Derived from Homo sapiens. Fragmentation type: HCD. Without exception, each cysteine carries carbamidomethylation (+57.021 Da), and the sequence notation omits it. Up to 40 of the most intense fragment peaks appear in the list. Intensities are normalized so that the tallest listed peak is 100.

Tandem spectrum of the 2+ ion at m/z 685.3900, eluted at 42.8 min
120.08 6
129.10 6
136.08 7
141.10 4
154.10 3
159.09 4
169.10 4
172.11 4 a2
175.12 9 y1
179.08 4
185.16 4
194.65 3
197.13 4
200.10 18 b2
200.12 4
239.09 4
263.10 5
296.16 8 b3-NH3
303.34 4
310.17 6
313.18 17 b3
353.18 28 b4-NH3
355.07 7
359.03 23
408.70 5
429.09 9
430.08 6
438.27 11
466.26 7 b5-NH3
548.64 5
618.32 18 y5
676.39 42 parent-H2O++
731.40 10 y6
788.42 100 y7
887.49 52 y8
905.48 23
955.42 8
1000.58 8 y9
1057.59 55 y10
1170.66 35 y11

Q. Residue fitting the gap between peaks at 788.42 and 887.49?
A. Here the gap is 99.07, a match for valine (V) with its residue mass of 99.07.

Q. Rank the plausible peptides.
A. QALGLVGLQESVR (high)